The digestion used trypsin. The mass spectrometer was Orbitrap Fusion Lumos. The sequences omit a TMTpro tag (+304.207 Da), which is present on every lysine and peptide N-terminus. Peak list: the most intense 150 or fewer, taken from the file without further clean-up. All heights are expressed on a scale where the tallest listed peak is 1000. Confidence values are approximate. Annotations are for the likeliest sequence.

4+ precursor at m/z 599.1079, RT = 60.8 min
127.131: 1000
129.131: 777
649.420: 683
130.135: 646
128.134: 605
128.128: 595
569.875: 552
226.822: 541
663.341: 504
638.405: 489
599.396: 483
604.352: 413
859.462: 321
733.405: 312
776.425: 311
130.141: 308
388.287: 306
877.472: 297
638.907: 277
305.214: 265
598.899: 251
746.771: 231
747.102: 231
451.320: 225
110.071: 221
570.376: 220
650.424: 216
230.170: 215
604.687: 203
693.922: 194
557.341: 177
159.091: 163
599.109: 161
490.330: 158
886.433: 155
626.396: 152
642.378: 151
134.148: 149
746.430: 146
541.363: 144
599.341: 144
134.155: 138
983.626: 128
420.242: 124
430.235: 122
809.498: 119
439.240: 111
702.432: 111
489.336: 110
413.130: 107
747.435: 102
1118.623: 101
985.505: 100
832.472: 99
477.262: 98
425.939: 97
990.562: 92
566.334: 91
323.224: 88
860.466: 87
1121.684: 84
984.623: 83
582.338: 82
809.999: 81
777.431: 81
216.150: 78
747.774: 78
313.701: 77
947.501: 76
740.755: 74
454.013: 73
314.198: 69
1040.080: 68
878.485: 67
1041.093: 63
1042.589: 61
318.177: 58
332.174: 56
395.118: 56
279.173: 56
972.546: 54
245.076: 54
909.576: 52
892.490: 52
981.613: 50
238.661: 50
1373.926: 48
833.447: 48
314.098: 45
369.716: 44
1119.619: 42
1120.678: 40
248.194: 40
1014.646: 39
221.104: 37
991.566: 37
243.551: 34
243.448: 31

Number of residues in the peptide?
It has 13 residues.

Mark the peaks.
[(451.320, "y1+"), (649.420, "y3+"), (541.363, "y4++"), (569.875, "y5++"), (638.405, "y6++"), (425.939, "y6+++"), (702.432, "y7++"), (809.498, "y9++"), (420.242, "b1+"), (477.262, "b2+"), (663.341, "b3+"), (776.425, "b4+"), (877.472, "b5+"), (990.562, "b6+"), (1118.623, "b7+"), (582.338, "b10+++"), (693.922, "y7-NH3++"), (859.462, "b5-H2O+"), (972.546, "b6-H2O+"), (599.109, "p++++"), (490.330, "int(GK)"), (110.071, "immonium H"), (159.091, "immonium W"), (305.214, "intact tag"), (127.131, "reporter"), (128.128, "reporter"), (128.134, "reporter"), (129.131, "reporter"), (130.135, "reporter"), (130.141, "reporter"), (134.148, "reporter"), (134.155, "reporter"), (570.376, "y5++ 13C"), (638.907, "y6++ 13C"), (650.424, "y3+ 13C"), (777.431, "b4+ 13C"), (809.999, "y9++ 13C"), (860.466, "b5-H2O+ 13C"), (991.566, "b6+ 13C"), (1119.619, "b7+ 13C")]

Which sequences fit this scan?
DGWLTIQHGKPTK
Confidence: high, 99%

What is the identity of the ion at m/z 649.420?
m/z 649.420 is y3+: the last 3 residues (PTK), charge 1+.

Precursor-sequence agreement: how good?
We calculate m/z 599.1085, so the error is -1.0 ppm.